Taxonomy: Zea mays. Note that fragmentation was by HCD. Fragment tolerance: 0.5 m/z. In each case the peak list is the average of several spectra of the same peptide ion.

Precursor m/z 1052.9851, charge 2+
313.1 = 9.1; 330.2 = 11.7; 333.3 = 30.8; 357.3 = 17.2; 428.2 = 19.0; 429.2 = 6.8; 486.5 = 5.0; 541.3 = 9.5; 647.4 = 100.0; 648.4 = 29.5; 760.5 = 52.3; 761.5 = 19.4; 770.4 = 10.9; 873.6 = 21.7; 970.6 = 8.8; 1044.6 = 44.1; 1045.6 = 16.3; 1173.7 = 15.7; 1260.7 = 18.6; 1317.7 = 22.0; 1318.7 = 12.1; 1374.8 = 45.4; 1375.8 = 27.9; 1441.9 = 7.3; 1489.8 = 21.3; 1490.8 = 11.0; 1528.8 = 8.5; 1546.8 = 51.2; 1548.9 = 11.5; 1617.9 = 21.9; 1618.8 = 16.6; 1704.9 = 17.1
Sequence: LSEASAGDGGSEGNLLAQDGEK
Match confidence: 99%
Other possibilities: none in contention
Mods: none
Explained intensity: 82%
Cleavages seen: 13 of 21
Residues whose order the peaks leave open: L1-E3, E12-N14, A17-D19, G20-K22
Labelled peaks:
  330.2 b3
  333.3 y3
  541.3 b6-H2O
  647.4 y6
  648.4 y6 13C
  760.5 y7
  761.5 y7 13C
  770.4 b9-H2O
  873.6 y8
  970.6 y9-NH3
  1173.7 y11
  1260.7 y12
  1317.7 y13
  1318.7 y13 13C
  1374.8 y14
  1375.8 y14 13C
  1441.9 b16-NH3
  1489.8 y15
  1490.8 y15 13C
  1528.8 y16-H2O
  1546.8 y16
  1617.9 y17
  1618.8 y17 13C
  1704.9 y18